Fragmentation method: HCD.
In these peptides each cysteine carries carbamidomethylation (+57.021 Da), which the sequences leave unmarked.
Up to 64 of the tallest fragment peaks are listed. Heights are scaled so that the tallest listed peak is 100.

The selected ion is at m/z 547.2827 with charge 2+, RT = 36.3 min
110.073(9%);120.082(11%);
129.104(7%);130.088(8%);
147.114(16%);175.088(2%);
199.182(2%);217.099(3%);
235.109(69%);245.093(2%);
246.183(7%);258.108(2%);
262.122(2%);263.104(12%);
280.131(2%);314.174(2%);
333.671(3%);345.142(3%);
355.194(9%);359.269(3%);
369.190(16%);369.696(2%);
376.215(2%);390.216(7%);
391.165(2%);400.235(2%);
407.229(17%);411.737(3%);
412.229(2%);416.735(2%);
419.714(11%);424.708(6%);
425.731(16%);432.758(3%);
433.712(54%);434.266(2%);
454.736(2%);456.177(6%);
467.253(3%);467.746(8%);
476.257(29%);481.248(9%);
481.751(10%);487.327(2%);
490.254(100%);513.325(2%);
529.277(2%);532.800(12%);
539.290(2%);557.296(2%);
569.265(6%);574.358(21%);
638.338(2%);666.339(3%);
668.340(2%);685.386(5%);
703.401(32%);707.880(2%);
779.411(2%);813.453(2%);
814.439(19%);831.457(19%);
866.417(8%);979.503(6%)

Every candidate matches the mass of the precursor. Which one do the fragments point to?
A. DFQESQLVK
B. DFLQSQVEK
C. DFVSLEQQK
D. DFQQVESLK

Select A (DFQESQLVK).

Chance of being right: 99%
Ions assigned: 147.114 is y1 | 246.183 is y2 | 359.269 is y3 | 487.327 is y4 | 574.358 is y5 | 703.401 is y6 | 831.457 is y7 | 263.104 is b2 | 391.165 is b3 | 129.104 is y1-H2O | 130.088 is y1-NH3 | 685.386 is y6-H2O | 813.453 is y7-H2O | 814.439 is y7-NH3 | 407.229 is y7-H2O++ | 481.248 is y8-NH3++ | 245.093 is b2-H2O | 235.109 is a2 | 258.108 is internal QE | 345.142 is internal QES | 120.082 is Imm-F | 481.751 is y8-NH3++ 13C